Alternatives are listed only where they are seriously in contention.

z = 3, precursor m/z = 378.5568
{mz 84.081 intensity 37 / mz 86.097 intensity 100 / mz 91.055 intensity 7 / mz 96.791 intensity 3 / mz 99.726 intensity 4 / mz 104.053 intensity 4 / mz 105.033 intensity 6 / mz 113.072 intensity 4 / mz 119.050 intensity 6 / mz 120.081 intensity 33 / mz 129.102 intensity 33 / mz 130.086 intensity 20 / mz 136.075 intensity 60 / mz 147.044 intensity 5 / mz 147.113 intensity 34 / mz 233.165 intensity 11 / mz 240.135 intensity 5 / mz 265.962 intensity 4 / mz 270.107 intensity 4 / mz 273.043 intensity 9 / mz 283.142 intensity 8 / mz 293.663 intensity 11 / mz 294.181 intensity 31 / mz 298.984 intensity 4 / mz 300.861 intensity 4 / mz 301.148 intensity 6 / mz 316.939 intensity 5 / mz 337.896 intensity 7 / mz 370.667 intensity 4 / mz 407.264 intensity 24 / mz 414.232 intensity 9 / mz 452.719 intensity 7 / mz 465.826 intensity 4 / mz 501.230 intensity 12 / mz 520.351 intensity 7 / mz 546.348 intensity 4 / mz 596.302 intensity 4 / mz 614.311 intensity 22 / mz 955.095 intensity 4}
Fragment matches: 86.097 = immonium L/I | 84.081 = immonium K-NH3 | 147.113 = y1 | 129.102 = y1-H2O | 120.081 = immonium F | 294.181 = y2 | 407.264 = y3 | 614.311 = b6 | 130.086 = y1-NH3 | 501.230 = b5 | 414.232 = int KGDL | 520.351 = y4 | 301.148 = int KGD | 596.302 = b6-H2O
Suggested sequence: AEKGDLILFK
Est. probability: 0.99
Modified residues: none
Molecular formula: C53H88N12O15
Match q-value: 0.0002

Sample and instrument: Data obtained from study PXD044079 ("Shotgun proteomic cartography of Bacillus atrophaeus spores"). The biological source of the sample is Bacillus atrophaeus ATCC 9372. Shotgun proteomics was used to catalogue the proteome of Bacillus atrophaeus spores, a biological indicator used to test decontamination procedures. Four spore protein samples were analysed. The sample: strain: ATCC 9372; material: spores; extract: SDS-PAGE single band, trypsin digest. Enzyme used for proteolysis: trypsin. Recorded on Q Exactive HF.